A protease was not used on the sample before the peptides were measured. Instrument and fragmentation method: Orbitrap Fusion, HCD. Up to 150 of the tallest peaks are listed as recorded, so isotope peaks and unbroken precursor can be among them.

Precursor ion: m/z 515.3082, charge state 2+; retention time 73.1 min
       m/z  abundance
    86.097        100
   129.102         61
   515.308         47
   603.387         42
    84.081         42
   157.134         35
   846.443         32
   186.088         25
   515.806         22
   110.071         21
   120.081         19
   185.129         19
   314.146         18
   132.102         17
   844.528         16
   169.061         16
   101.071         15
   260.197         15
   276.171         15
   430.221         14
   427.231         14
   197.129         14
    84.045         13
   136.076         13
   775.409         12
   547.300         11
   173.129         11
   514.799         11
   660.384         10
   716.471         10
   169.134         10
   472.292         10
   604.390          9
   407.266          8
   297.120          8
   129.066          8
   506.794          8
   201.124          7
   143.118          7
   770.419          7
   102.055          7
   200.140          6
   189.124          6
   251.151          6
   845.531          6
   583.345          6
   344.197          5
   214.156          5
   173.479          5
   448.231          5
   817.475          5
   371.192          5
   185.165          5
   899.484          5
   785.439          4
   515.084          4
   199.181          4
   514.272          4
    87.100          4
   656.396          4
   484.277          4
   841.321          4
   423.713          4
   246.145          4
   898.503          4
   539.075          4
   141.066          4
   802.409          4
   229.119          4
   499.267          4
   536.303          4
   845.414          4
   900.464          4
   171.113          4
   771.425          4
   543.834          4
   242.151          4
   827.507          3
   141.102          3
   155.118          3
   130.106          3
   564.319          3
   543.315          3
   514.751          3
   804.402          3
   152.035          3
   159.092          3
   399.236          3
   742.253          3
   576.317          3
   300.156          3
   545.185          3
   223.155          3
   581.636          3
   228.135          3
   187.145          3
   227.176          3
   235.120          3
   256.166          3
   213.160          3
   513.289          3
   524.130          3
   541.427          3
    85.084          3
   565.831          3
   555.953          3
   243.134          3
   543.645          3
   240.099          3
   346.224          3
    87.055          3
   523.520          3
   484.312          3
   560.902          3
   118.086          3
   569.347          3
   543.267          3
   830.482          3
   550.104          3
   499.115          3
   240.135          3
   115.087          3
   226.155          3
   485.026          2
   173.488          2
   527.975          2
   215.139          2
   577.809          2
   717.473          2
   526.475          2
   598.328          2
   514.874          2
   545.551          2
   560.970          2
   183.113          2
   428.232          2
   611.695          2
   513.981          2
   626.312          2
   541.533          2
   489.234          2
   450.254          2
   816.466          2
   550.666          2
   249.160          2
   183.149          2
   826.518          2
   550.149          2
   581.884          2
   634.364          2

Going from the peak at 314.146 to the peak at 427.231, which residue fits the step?
The spacing of 113.085 matches leucine or isoleucine (L/I), whose residue mass is 113.084.

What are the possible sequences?
GQQIPVFKL
Assignment confidence: 99%

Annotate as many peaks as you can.
- immonium Q-NH3, 84.045
- immonium K-NH3, 84.081
- immonium K-NH3 iso1, 85.084
- immonium L/I, 86.097
- immonium L/I iso1, 87.100
- immonium Q, 101.071
- immonium F, 120.081
- y1, 132.102
- b2-NH3, 169.061
- b2, 186.088
- y2, 260.197
- b3-NH3, 297.120
- b3, 314.146
- int(PVF), 344.197
- a4, 399.236
- y3, 407.266
- b4, 427.231
- b4 iso1, 428.232
- int(PVFK), 472.292
- precursor-NH3(2+), 506.794
- precursor(2+), 515.308
- precursor(2+) iso1, 515.806
- y5, 603.387
- y5 iso1, 604.390
- y6, 716.471
- y6 iso1, 717.473
- b7, 770.419
- b7 iso1, 771.425
- y7-NH3, 827.507
- y7, 844.528
- y7 iso1, 845.531
Apparently also in the isolation window: KVDSLLENL, charge 2, m/z 515.79; its peaks: y2 246.145, b5 543.315, b6 656.396, b7 785.439, b8 899.484